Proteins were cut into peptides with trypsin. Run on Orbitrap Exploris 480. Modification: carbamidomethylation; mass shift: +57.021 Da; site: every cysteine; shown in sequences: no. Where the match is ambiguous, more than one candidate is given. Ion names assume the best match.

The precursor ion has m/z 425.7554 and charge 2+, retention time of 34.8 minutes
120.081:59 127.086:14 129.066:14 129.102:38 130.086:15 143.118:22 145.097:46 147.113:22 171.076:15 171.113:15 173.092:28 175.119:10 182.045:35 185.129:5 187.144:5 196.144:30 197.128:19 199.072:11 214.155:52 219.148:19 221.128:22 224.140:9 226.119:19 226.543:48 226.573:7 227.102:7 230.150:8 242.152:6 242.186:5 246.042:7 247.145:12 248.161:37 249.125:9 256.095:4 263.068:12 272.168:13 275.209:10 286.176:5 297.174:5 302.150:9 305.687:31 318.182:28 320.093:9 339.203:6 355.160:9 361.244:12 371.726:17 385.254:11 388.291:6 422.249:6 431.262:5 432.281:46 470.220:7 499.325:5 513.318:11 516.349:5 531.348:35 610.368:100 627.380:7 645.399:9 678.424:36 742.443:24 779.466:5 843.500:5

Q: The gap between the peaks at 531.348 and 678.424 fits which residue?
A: A gap of 147.076 fits phenylalanine (F), residue mass 147.068.

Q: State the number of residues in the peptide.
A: 8 amino acid residues.

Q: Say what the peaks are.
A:
- 120.08: imm(F)
- 129.10: y1-H2O+
- 130.09: y1-NH3+
- 145.10: a2+
- 147.11: y1+
- 173.09: b2+
- 230.15: y2-H2O+
- 248.16: y2+
- 286.18: internal AIT
- 302.15: b3-H2O+
- 318.18: internal FVA
- 361.24: y3+
- 431.26: internal FVAI
- 432.28: y4+
- 531.35: y5+
- 678.42: y6+
- 779.47: y7+

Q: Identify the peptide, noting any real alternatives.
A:
1. ATFVAITK (secure, 99%)
Likely interfering peptide: DM[Oxidation]GLTPEQLKK (3+), giving b2+ 263.07, y2+ 275.21, b3+ 320.09, y3+ 388.29, y4+ 516.35, y6+ 742.44